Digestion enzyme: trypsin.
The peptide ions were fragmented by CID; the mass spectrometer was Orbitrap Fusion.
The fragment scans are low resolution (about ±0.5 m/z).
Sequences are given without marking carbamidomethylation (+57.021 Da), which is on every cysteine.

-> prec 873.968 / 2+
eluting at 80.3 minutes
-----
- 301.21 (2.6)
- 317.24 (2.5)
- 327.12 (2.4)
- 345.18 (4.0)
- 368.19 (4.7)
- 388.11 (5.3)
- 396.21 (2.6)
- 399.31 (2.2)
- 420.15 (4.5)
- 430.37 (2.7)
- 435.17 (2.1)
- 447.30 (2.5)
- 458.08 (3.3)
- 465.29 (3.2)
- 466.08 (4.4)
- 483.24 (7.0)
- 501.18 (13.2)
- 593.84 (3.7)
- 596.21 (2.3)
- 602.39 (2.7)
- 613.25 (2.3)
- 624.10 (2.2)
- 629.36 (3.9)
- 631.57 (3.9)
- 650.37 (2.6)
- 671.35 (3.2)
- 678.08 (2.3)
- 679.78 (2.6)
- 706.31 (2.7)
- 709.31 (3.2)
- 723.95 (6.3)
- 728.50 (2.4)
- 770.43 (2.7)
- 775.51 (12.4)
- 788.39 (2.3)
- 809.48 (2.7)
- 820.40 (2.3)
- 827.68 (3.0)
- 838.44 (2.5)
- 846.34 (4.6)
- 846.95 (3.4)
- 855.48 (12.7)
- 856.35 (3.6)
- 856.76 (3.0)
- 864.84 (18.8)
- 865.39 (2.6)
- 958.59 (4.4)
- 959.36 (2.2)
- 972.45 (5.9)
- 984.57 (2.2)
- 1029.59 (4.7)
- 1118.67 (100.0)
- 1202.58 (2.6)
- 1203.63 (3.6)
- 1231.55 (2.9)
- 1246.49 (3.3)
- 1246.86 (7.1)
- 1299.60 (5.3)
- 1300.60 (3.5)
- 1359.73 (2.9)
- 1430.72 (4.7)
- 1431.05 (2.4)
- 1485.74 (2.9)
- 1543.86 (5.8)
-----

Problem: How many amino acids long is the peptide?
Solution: 19 amino acid residues.

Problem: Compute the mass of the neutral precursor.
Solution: It comes to 1745.921 Da, via (m/z − 1.00728) × 2.

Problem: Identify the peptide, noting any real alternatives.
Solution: GGADSLKPFVGSTAAALGK 99%

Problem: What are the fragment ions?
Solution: 317.24 = y3; 631.57 = y7; 775.51 = y9; 1118.67 = y12; 1246.86 = y13; 624.10 = y13 2+; 301.21 = b4; 501.18 = b6; 629.36 = b7; 972.45 = b10; 1029.59 = b11; 1430.72 = b16; 483.24 = b6-H2O; 709.31 = b8-NH3; 855.48 = b9-H2O; 864.84 = prec-H2O 2+; 856.35 = b9-H2O iso1

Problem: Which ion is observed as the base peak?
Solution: m/z 1118.67 is y12: the last 12 residues (PFVGSTAAALGK), charge 1+.